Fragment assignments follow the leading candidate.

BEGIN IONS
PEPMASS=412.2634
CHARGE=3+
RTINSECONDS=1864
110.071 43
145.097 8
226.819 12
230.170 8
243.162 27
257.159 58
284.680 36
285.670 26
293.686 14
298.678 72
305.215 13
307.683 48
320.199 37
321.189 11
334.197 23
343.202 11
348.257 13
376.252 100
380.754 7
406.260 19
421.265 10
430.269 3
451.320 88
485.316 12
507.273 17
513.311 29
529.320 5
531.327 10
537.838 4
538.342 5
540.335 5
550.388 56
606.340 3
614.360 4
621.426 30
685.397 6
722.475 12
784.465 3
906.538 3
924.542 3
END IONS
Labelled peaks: 451.32 is y1 +K[+304.2071]; 550.39 is y2 +V; 621.43 is y3 +A; 722.48 is y4 +T; 513.31 is b5; 614.36 is b6 +T; 685.40 is b7 +A; 784.47 is b8 +V; 406.26 is parent-18(3+); 305.22 is tag ion
Top candidate: AINTLTAVK[+304.2071] [probable]
Formula: C49[13C]7H100N12[15N]2O16; Monoisotopic mass: 1233.7617 Da; Intensity explained: 29%; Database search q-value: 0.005; From protein: Flagellar M-ring protein (fliF, Q6MHY0); Position in protein: 143-151; Stretches of unproven order: A1-L5

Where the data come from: Cleavage enzyme: trypsin. Data were collected on Orbitrap Fusion Lumos.